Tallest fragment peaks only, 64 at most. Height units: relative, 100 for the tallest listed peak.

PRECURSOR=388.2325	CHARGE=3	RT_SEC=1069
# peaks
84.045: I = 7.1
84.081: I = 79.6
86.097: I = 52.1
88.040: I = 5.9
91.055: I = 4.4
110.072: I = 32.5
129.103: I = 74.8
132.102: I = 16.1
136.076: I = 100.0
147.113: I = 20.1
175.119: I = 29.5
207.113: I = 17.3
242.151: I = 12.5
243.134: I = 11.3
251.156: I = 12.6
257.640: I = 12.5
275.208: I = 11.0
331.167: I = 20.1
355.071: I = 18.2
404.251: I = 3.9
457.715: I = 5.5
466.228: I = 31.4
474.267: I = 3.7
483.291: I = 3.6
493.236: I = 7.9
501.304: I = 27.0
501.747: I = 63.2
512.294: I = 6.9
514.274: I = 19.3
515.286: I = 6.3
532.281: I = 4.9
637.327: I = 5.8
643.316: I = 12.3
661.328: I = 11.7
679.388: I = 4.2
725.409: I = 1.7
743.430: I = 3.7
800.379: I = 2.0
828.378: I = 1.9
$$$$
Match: KYKELPEKK (high)
Mods: none
Calculated monoisotopic mass: 1161.6758 Da
Backbone bonds with an ion: 5 of 8
Protein's organism: Mus musculus
Measured neutral mass: 1161.676 Da
Order taken from the database: K1-K3, E4-L5
Peak annotations: 136.076: imm(Y), 84.081: imm(K-NH3), 129.103: y1-H2O, 86.097: imm(L/I), 501.304: y4, 147.113: y1, 251.156: y4²⁺, 242.151: y4-H2O²⁺, 275.208: y2, 84.045: imm(E-H2O), 532.281: b4-NH3, 404.251: y3, 743.430: y6, 483.291: y4-H2O

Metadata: Sample origin: Mus musculus. Digestion enzyme: trypsin. The spectra come from Q Exactive HF-X, and fragmentation was by HCD.